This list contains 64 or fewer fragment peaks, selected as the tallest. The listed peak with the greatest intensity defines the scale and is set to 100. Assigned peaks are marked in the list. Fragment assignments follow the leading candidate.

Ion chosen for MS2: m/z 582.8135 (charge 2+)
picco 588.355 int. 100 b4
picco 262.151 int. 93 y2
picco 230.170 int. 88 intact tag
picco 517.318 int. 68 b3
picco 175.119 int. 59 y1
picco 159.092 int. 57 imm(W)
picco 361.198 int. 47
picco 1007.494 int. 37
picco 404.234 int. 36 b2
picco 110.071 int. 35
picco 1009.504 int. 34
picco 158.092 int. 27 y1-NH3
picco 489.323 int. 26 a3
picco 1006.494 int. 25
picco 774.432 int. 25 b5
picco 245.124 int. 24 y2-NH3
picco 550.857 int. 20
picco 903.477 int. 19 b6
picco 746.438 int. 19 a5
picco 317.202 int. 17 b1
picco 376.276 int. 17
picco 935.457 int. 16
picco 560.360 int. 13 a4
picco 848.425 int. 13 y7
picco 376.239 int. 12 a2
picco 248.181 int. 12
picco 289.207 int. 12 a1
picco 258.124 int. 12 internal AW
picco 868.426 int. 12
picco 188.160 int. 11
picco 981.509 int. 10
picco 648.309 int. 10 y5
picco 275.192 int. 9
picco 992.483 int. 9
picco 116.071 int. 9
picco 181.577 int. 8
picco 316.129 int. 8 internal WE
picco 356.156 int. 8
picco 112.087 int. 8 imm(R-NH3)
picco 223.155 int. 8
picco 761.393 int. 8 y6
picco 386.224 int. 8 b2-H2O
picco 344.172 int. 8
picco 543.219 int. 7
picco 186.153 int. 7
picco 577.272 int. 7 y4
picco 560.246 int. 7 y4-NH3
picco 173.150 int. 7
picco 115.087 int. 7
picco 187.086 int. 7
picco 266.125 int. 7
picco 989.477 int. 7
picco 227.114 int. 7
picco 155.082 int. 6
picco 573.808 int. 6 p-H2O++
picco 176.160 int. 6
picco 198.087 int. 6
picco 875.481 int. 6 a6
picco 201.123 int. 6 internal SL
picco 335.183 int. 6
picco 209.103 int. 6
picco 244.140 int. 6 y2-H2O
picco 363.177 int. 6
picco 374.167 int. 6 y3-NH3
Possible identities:
1. (tmt)-SSLAWESR, probability 99%
Modifications: a TMT 6/10/11-plex tag on the N-terminus; Molecular formula: C48[13C]4H82N13[15N]O16; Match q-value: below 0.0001; Measured neutral mass: 1163.612 Da; Stretches of unproven order: none

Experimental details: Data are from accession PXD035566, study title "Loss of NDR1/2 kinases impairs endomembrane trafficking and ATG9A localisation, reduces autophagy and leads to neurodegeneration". The sample was obtained from Mus musculus. Conditions of this sample: strain: C57BL/6J background; material: hippocampus; time: postnatal day 20; extract: total proteome (phospho-enrichment flow-through), high-pH reversed-phase fraction; tmt mix: 5 control and 5 Ndr1/2 double knockout hippocampi; fraction: high-pH fraction 4. The peptides result from digestion with trypsin. MS instrument: Orbitrap Eclipse | fragmentation: HCD.